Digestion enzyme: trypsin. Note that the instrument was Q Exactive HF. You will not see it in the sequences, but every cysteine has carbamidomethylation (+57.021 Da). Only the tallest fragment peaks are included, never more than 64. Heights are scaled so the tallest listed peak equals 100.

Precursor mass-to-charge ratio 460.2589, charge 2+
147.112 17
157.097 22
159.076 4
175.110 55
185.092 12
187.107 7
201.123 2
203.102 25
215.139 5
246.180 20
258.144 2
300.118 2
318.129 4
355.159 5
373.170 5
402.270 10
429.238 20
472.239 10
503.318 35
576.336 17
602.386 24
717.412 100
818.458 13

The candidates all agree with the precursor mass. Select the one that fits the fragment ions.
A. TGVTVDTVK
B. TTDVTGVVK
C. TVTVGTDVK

Answer: B
Matched b and y ions per candidate: 5 for A, 9 for B and 4 for C.

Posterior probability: 0.99
Matched peaks: 147.112 [y1]; 157.097 [internal-GV]; 159.076 [internal-TG]; 185.092 [b2-H2O]; 201.123 [internal-VT]; 203.102 [b2]; 246.180 [y2]; 258.144 [internal-VTG]; 300.118 [b3-H2O]; 318.129 [b3]; 373.170 [internal-DVTG]; 402.270 [y4]; 503.318 [y5]; 602.386 [y6]; 717.412 [y7]; 818.458 [y8]